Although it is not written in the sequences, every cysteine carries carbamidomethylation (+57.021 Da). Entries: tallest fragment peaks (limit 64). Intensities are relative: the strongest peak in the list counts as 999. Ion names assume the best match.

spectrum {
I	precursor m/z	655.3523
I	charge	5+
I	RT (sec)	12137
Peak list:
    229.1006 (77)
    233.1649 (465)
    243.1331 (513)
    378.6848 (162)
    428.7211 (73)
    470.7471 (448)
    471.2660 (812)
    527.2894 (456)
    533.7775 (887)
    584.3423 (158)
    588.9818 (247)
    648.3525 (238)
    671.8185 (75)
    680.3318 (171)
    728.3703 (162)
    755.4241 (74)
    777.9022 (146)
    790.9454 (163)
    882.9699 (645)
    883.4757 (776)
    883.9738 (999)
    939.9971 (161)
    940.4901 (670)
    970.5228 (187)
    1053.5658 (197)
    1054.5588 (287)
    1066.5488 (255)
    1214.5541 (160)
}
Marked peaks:
y7++ 428.72
y11+ 1214.55
y12++ +K 671.82
y13++ +I 728.37
y14++ +V 777.90
y16++ +PL 882.97
y16+++ 588.98
y17++ +N 940.00
b6++ 378.68
b8+ +LA 940.49
b8++ 470.75
b9+ +L 1053.57
b9++ 527.29
b11++ +LE 648.35
a2+ 233.16
LE internal 243.13
y16++ isotope 883.48
y16++ 2nd isotope 883.97
Candidate sequences:
  LFKDHDLALLEVNPLVIKADGDLHCLDAK: 0.90
PTMs: only the fixed ones
Explained intensity: 68%
Bonds covered: 11 of 28
Source protein: Succinate--CoA ligase [ADP-forming] subunit beta (sucC, Q88FB2)

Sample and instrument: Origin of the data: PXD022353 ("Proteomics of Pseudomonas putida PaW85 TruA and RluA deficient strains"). Taxon: Pseudomonas putida KT2440. Conditions of this sample: strain: PaW85 (KT2440 isogenic); material: whole cells; genotype: wild type; medium: M9 glucose + casamino acids; time: mid-log phase. Protease: trypsin. Source instrument: LTQ Orbitrap XL.